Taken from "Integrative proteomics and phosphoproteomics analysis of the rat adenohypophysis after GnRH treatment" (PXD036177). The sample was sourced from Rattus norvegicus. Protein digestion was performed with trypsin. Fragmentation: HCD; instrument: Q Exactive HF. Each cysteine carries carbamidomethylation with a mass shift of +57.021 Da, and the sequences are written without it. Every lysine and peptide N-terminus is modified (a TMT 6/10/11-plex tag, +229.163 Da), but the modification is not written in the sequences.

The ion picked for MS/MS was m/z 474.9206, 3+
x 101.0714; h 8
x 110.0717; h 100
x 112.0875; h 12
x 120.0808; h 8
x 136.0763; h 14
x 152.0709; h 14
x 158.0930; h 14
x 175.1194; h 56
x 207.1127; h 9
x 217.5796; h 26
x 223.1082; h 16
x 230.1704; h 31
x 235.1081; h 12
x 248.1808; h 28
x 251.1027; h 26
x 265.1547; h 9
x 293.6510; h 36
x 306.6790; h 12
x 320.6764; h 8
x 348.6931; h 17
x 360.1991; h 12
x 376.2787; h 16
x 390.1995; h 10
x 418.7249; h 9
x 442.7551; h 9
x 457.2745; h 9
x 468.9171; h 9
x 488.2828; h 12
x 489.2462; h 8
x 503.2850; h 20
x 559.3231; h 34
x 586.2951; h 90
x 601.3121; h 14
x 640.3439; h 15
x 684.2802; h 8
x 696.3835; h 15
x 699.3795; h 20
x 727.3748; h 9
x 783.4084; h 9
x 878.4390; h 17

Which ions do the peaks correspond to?
175.1194: y1 +R
488.2828: y4 +EAL
559.3231: y5 +A
696.3835: y6 +H
348.6931: y6²⁺
783.4084: y7 +S
390.1995: b1 +C
503.2850: b2 +L
640.3439: b3 +H
320.6764: b3²⁺
727.3748: b4 +S
158.0930: y1-NH3
699.3795: a4
468.9171: parent-H2O³⁺
110.0717: immonium H
112.0875: immonium R-NH3
230.1704: cleaved tag

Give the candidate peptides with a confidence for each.
CLHSHAEALR [99%]